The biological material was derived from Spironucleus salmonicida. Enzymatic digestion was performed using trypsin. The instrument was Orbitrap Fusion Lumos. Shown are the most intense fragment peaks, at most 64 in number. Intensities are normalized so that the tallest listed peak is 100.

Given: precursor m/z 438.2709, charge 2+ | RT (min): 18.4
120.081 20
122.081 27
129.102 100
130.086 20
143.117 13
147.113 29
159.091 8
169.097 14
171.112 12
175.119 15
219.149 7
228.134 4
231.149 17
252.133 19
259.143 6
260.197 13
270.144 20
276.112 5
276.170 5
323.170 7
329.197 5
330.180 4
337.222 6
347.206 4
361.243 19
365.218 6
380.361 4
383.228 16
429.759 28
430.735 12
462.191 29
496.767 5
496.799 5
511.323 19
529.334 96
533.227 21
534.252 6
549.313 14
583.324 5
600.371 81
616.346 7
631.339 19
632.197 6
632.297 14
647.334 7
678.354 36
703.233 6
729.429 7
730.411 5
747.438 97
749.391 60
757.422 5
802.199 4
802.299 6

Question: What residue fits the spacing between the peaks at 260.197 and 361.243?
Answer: Spacing 101.046 -> threonine (T), residue mass 101.048.

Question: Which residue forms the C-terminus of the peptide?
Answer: Lysine (K)

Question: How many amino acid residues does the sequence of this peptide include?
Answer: Peptide length = 8 residues.

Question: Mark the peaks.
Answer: y1 +K at 147.113; y2 +L at 260.197; y3 +T at 361.243; y5 +PA at 529.334; y6 +A at 600.371; y7 +F at 747.438; b2 +KF at 276.170; b3 +A at 347.206; b6 +PAT at 616.346; b7 +L at 729.429; b7^2 at 365.218; y1-H2O at 129.102; y1-NH3 at 130.086; y5-H2O at 511.323; y7-NH3 at 730.411; b2-NH3 at 259.143; b3-H2O at 329.197; b3-NH3 at 330.180; p-NH3^2 at 429.759; AP internal at 169.097; PAT-H2O internal at 252.133; PAT internal at 270.144; PATL internal at 383.228; F immonium at 120.081

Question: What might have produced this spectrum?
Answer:
  KFAPATLK 0.99

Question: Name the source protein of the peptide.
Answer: Dynein heavy chain (SS50377_20700, A0A9P8M0H3), residues 4975 to 4982; it is shared, with other genes numbering 1.

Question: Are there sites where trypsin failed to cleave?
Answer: 1, on the C-terminal side of K1.

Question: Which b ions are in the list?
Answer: b2, b3, b6 and b7.